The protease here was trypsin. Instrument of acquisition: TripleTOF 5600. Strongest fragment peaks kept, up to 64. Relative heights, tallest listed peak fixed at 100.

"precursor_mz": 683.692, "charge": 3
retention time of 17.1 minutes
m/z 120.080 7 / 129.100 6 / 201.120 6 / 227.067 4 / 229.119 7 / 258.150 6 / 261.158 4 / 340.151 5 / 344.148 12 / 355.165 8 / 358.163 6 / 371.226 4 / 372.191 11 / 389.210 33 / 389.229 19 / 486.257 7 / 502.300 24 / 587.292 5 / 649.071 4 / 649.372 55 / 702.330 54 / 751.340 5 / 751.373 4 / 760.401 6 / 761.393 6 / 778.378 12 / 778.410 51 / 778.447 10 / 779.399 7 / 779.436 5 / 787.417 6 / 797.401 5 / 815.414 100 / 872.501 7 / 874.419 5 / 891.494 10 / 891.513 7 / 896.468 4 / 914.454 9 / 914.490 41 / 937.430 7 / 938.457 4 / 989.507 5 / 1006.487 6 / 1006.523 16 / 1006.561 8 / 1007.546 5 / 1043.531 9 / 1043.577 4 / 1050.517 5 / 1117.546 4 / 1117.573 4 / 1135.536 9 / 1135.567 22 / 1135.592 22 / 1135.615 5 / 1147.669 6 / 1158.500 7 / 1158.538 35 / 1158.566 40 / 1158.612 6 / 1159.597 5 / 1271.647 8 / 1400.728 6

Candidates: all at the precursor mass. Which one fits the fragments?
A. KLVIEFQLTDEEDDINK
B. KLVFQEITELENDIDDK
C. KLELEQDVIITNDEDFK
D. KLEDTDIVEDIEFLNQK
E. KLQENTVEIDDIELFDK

D (KLEDTDIVEDIEFLNQK). Matched fragment ions of the b and y series: 1 for A, 0 for B, 1 for C, 16 for D and 0 for E.

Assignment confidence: 0.99
Matched peaks: 120.080 immonium F, 229.119 DI internal, 258.150 y2-NH3, 340.151 LED-H2O internal, 344.148 VED internal, 358.163 LED internal, 371.226 b3, 372.191 y3-NH3, 389.210 y3, 486.257 b4, 502.300 y4, 587.292 b5, 649.372 y5, 702.330 b6, 760.401 y6-H2O, 761.393 y6-NH3, 778.410 y6, 787.417 a7, 797.401 b7-H2O, 815.414 b7, 891.494 y7, 896.468 b8-H2O, 914.490 b8, 989.507 y8-NH3, 1006.523 y8, 1043.531 b9, 1117.546 y9-H2O, 1135.567 y9, 1158.566 b10, 1271.647 b11